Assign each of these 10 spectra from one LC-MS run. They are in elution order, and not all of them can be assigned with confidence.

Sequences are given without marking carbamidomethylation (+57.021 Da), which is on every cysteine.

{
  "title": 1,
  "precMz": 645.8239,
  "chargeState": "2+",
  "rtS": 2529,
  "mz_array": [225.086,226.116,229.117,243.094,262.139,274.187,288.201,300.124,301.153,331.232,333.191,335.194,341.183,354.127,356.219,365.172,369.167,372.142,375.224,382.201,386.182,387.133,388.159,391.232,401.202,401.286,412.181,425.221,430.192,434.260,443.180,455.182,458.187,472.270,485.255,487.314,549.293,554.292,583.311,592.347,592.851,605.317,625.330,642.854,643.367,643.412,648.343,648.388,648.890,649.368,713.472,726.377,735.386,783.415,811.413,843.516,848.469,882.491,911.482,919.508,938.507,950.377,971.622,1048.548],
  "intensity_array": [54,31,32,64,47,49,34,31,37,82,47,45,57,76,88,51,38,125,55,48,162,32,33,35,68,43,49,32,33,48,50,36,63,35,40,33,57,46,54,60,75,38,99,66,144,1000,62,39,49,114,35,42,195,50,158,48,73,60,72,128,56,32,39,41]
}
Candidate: [Acetyl]-EAEAISVDVTSK (confidence 85%)
Elemental formula: C54H91N13O23 | Matched intensity: 20% | Cleavages seen: 7 of 11 | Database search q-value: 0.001 | Precursor neutral mass: 1289.633 Da
Peak assignments: 225.086 (b2-H2O) | 243.094 (b2) | 335.194 (y3) | 354.127 (b3-H2O) | 372.142 (b3) | 434.260 (y4) | 443.180 (b4) | 549.293 (y5) | 735.386 (y7) | 848.469 (y8) | 919.508 (y9) | 1048.548 (y10)

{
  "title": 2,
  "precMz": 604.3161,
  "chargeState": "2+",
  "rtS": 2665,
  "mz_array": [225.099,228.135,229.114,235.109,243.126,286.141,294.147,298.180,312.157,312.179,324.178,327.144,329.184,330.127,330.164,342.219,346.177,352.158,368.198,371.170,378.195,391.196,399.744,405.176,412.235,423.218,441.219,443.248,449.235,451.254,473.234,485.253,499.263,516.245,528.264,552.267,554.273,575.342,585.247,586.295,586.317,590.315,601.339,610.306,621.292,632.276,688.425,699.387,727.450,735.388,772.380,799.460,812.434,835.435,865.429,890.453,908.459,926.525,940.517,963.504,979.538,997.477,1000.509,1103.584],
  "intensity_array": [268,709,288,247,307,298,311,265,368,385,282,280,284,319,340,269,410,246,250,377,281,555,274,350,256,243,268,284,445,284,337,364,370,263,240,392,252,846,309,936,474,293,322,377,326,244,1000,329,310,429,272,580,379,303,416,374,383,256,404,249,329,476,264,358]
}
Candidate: PIFDHVSHAGK (confidence 55%)
Precursor neutral mass: 1206.618 Da
Peak assignments: 346.177 (b6-H2O²⁺) | 368.198 (y7²⁺) | 412.235 (y4) | 473.234 (b4) | 499.263 (y5) | 610.306 (b5) | 735.388 (y7) | 997.477 (y9)

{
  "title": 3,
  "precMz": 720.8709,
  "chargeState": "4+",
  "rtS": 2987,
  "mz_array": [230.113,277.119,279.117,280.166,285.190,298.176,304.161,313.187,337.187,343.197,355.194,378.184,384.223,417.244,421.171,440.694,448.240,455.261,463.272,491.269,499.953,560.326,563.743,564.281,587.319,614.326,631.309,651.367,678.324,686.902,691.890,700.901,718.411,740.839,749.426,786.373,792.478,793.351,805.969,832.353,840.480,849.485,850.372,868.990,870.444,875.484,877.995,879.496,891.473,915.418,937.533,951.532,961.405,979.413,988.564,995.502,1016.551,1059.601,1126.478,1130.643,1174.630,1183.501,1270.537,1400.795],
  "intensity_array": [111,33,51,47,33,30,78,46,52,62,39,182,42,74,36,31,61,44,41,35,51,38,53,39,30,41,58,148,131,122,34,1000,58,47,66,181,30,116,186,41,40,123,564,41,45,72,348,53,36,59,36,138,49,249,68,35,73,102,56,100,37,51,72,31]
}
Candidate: K[Trimethyl]VGYNPDKIPFVPISGFEGDNM[Oxidation]IER (confidence 55%); KVGYNPDK[Trimethyl]IPFVPISGFEGDNM[Oxidation]IER (confidence 20%)
Precursor neutral mass: 2879.454 Da
Peak assignments under the best match: 277.119 (internal-FE) | 280.166 (internal-PIS-H2O) | 298.176 (internal-PIS) | 304.161 (y2) | 417.244 (y3) | 421.171 (internal-SGFE) | 499.953 (b13³⁺) | 563.743 (y9²⁺) | 564.281 (y4) | 587.319 (b5-NH3) | 614.326 (y5-CH4SO) | 631.309 (internal-PISGFE) | 651.367 (b11²⁺) | 678.324 (y5) | 691.890 (b12-H2O²⁺) | 700.901 (b12²⁺) | 740.839 (y13²⁺) | 749.426 (b13²⁺) | 786.373 (y7-CH4SO) | 793.351 (y6) | 805.969 (b14²⁺) | 840.480 (b15-H2O²⁺) | 849.485 (b15²⁺) | 850.372 (y7) | 868.990 (b16-H2O²⁺) | 877.995 (b16²⁺) | 915.418 (y8-CH4SO) | 951.532 (b17²⁺) | 961.405 (y8-H2O) | 979.413 (y8) | 1126.478 (y9) | 1183.501 (y10) | 1270.537 (y11) | 1400.795 (b12)

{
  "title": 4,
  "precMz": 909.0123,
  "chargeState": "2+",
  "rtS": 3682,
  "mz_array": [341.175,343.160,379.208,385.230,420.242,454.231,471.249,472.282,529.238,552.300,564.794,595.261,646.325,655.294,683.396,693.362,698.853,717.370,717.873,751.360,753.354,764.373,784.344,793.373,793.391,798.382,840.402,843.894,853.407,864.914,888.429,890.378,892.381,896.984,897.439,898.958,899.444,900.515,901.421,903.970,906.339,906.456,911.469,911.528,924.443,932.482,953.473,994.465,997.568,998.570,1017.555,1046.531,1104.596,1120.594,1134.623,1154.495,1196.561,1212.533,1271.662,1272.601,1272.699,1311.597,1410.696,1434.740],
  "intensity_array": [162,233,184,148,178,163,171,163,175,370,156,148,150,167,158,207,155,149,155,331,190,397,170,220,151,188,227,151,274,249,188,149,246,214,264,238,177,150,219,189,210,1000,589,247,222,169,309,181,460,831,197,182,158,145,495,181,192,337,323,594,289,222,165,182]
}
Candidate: [Acetyl]-LDVTVLHPLSPEVISR (confidence 30%)
Precursor neutral mass: 1816.010 Da
Peak assignments: 471.249 (b4) | 552.300 (b5-H2O) | 683.396 (b6) | 900.515 (y8) | 997.568 (y9) | 1134.623 (y10)

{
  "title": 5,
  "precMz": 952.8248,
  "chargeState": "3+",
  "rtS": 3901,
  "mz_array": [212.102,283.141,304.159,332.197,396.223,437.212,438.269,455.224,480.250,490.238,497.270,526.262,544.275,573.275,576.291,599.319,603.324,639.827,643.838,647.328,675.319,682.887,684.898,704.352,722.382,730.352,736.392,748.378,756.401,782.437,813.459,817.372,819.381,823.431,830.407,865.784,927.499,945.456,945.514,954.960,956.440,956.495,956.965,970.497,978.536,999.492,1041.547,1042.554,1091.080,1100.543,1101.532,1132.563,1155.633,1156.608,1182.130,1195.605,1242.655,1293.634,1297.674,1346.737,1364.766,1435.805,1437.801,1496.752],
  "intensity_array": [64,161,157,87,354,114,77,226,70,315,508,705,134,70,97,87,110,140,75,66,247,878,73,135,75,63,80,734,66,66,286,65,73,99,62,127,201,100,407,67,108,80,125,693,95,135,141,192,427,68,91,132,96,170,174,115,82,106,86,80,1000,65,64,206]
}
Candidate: EMLGIMPQSVPTLEKPEILAMGTDVR at M+1 (confidence 20%); EMLGLMPQSVPTLEKPEILAMGTDVR at M+1 (confidence 20%)
Precursor neutral mass: 2855.453 Da (M+1 peak)
Peak assignments under the best match: 526.262 (b5-H2O) | 544.275 (b5) | 647.328 (a6) | 675.319 (b6) | 978.536 (y18²⁺) | 1042.554 (y19²⁺) | 1091.080 (y20²⁺) | 1156.608 (y21²⁺)

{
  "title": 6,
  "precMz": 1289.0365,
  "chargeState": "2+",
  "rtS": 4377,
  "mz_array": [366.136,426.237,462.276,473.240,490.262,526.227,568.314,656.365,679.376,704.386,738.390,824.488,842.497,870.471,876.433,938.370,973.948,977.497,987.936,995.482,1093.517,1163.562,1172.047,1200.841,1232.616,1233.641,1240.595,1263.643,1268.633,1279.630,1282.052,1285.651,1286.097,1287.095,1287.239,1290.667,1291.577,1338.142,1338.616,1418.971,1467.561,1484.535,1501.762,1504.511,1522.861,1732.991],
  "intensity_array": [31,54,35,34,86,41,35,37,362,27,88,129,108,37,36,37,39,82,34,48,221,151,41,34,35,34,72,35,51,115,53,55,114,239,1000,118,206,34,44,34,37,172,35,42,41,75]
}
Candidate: M[Oxidation]TLEDDADEDWFPEEPFEAFK (confidence 60%)
Precursor neutral mass: 2576.058 Da
Peak assignments: 738.390 (y6) | 1093.517 (y9) | 1240.595 (y10) | 1484.535 (b12)

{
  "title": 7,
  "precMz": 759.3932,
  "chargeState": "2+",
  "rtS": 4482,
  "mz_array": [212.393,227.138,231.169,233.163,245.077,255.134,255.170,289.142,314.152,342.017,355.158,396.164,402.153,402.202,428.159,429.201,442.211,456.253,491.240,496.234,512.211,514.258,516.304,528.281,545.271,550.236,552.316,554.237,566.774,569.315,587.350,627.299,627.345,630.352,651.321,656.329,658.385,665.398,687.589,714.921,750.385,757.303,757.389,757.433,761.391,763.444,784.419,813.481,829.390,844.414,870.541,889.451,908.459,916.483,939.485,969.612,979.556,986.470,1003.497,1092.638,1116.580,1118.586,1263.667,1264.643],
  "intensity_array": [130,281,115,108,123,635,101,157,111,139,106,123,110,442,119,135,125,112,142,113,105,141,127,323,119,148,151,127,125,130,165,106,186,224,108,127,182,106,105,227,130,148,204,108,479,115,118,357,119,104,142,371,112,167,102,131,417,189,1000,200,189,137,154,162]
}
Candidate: [Delta:H(2)C(2)]-DLFINQMNLLDR (confidence 85%)
Matched intensity: 37% | Cleavages seen: 7 of 11 | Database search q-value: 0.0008 | Precursor neutral mass: 1516.772 Da
Peak assignments: 227.138 (a2) | 255.134 (b2) | 402.202 (b3) | 516.304 (y4) | 630.352 (y5) | 750.385 (prec-H2O²⁺) | 757.389 (b6) | 761.391 (y6) | 889.451 (y7) | 986.470 (y8-NH3) | 1003.497 (y8) | 1116.580 (y9) | 1263.667 (y10)

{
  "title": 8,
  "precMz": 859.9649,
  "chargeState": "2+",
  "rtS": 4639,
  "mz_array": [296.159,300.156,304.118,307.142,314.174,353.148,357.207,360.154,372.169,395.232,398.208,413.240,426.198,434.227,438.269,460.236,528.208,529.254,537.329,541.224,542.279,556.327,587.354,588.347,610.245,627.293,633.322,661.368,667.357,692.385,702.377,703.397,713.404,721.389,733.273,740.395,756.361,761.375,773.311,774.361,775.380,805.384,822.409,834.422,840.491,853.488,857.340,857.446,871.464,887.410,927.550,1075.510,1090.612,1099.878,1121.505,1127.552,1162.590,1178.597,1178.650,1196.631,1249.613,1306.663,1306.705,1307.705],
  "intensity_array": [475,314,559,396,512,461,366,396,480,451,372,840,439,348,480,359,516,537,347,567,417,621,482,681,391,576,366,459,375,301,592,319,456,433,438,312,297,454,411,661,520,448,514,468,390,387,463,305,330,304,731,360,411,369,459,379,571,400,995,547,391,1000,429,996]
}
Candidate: [Acetyl]-LSAVESYLQLISEPK (confidence 40%)
Precursor neutral mass: 1717.915 Da
Peak assignments: 296.159 (b3-H2O) | 314.174 (b3) | 395.232 (b4-H2O) | 413.240 (b4) | 460.236 (y4) | 542.279 (b5) | 774.361 (b7-H2O) | 927.550 (y8) | 1090.612 (y9) | 1306.705 (y11)

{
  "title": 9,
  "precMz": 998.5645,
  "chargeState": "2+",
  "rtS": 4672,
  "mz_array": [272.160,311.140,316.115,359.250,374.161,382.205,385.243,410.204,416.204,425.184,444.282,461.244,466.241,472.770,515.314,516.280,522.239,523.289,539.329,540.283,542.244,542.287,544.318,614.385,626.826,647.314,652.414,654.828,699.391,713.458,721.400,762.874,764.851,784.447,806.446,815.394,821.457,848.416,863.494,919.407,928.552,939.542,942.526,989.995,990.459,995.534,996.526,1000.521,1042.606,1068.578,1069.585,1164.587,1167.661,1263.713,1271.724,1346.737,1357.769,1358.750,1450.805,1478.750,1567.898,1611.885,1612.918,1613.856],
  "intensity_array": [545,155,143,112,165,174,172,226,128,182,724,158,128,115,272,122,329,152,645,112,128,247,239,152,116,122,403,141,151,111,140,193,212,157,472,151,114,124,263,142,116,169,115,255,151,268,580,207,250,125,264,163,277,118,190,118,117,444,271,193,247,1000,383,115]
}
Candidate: SLALPFTVVEWTLPAVPR (confidence 85%)
Elemental formula: C96H150N22O24 | Matched intensity: 27% | Cleavages seen: 7 of 17 | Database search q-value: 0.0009 | Precursor neutral mass: 1995.114 Da
Peak assignments: 272.160 (b3) | 385.243 (b4) | 539.329 (y5) | 652.414 (y6) | 806.446 (y14²⁺) | 928.552 (b9) | 939.542 (y8) | 1068.578 (y9) | 1167.661 (y10) | 1611.885 (y14)

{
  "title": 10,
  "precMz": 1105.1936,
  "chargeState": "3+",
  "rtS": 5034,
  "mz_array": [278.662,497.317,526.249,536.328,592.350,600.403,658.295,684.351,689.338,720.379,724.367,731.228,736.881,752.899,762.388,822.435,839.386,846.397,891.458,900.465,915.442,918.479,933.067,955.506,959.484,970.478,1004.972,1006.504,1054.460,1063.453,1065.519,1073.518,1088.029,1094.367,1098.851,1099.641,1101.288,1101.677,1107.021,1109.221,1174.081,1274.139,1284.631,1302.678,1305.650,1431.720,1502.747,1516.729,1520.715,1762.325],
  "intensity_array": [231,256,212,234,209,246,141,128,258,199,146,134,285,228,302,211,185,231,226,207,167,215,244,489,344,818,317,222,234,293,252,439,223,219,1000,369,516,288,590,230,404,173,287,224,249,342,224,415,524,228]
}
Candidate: NSAPFTDILNMVCSCVDNSSPDSTVLQVLK at M+2 (confidence 60%)
Precursor neutral mass: 3312.559 Da (M+2 peak)
Peak assignments: 600.403 (y5) | 846.397 (b8) | 959.484 (b9) | 1004.972 (y18²⁺) | 1073.518 (b10) | 1098.851 (prec-NH3³⁺) | 1099.641 (y10) | 1502.747 (y14)

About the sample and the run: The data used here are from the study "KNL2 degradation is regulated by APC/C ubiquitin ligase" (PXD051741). Organism(s): Arabidopsis thaliana. Sample conditions: extract: IgG bead affinity purification, in-gel tryptic digest. The enzyme used for digestion was trypsin. Spectrometer: maXis.